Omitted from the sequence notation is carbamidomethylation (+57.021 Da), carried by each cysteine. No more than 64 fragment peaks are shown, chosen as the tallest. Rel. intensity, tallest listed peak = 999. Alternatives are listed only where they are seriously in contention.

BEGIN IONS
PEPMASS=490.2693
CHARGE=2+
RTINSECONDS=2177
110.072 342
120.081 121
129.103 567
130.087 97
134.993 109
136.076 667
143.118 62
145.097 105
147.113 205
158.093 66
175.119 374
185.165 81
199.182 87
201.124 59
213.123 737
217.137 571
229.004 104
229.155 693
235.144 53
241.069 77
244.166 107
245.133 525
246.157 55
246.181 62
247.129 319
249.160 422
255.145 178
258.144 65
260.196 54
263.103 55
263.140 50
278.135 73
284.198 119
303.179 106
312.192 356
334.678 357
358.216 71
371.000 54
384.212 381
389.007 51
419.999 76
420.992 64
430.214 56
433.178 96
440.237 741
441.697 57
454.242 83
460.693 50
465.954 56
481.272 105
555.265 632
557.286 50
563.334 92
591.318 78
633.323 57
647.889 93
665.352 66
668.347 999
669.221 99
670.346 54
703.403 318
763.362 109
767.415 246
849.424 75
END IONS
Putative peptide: [+42.0106]-GLVLDHGAR, 99%
Precursor error: -0.6 ppm; Cleavages seen: 7 of 8; Order not fixed by the main ion series: G1-L2
Identified fragments: {"175.119": "y1", "246.157": "y2", "303.179": "y3", "440.237": "y4", "555.265": "y5", "278.135": "y5(2+)", "668.347": "y6", "334.678": "y6(2+)", "767.415": "y7", "384.212": "y7(2+)", "213.123": "b2", "312.192": "b3", "158.093": "y1-NH3", "284.198": "a3", "110.072": "imm. H"}

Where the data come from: Taxon: Homo sapiens. Digestion enzyme: trypsin. Dissociation method: HCD.